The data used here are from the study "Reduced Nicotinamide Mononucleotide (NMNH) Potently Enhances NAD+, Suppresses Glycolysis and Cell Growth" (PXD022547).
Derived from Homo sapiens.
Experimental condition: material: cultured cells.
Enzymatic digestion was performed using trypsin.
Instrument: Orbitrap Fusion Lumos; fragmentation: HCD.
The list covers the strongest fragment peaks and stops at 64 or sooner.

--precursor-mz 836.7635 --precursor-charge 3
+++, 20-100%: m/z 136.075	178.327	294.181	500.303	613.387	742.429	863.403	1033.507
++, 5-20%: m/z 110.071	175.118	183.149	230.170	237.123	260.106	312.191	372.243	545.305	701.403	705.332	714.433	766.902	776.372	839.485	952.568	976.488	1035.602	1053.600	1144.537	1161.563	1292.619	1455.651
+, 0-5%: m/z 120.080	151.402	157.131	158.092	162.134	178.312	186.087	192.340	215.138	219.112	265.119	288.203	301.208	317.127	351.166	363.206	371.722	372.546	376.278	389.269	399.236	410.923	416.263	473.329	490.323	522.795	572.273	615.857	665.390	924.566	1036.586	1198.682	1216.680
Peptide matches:
#1 [+229.1629]-AAQLEPITYMQGLSAC[+57.0215]EQIR, 99%
Modifications: a TMT 6/10/11-plex tag on the N-terminus and carbamidomethylation on C16
Calculated mass: 2507.2715 Da
Cleavages seen: 19 of 19
Source protein: Rho-related GTP-binding protein RhoF (RHOF, Q9HBH0)
Neutral mass: 2507.269 Da
Ions assigned:
742.429	b5
1033.507	y9
863.403	y7
294.181	internal-PIT-18
500.303	b3
613.387	b4
136.075	imm Y
1035.602	b8-18
230.170	whole tag
1161.563	y10
776.372	y6
175.118	y1
952.568	b7
714.433	a5
976.488	y8
1053.600	b8
1292.619	y11
312.191	internal-PIT
705.332	y5
1144.537	y10-17
839.485	b6
237.123	internal-TY-28
1455.651	y12
372.243	b2
260.106	internal-MQ
545.305	y4
301.208	b1
1198.682	b9-18
1216.680	b9
924.566	a7
416.263	y3
215.138	internal-IT
288.203	y2
317.127	internal-MQG
1036.586	b8-17
158.092	y1-17
265.119	internal-TY
572.273	y10-18^2+
399.236	y3-17
186.087	internal-QG